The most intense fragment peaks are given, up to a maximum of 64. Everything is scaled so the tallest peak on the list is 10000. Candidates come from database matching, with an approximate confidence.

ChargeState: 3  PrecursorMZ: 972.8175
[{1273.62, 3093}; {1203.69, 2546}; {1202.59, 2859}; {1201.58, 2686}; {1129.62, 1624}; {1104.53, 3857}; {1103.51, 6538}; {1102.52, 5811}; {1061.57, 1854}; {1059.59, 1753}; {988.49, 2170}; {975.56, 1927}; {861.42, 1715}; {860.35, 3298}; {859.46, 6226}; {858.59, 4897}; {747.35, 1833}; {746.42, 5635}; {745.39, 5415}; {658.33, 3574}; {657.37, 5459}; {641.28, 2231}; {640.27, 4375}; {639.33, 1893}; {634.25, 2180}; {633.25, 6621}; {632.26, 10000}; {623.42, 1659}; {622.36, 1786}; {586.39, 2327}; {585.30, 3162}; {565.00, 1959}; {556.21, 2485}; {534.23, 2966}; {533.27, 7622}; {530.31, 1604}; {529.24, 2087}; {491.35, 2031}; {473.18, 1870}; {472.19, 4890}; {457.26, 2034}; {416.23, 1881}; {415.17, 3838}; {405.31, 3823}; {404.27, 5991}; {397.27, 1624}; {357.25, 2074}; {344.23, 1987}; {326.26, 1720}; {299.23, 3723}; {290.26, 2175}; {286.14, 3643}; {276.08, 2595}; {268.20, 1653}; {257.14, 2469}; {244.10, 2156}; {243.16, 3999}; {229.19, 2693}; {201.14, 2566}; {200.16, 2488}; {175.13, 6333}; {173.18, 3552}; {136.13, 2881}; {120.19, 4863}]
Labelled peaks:
m/z 120.19: imm F
m/z 173.18: b2
m/z 175.13: y1
m/z 268.20: b3-H2O
m/z 286.14: b3
m/z 290.26: y2
m/z 397.27: b4-H2O
m/z 404.27: y3
m/z 415.17: b4
m/z 491.35: b9++
m/z 529.24: b5
m/z 533.27: y4
m/z 534.23: y4 13C
m/z 565.00: b10++
m/z 632.26: y5
m/z 639.33: b6-H2O
m/z 640.27: b6-NH3
m/z 641.28: b6-NH3 13C
m/z 657.37: b6
m/z 745.39: y6
m/z 858.59: b15++ or y7
m/z 1102.52: y9
m/z 1201.58: y10
Assignment: TALENQPNLM(ox)IFQQAVEDLIVENDR (low) or TALENQPNLM(ox)LFQQAVEDLIVENDR (low)
The sequence fits with Ile and with Leu.

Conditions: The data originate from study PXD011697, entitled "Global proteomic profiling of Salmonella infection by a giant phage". Enzyme used for proteolysis: trypsin. Instrument used: Orbitrap Fusion Lumos. Fragments were measured at unit resolution, so match them within 0.5 m/z.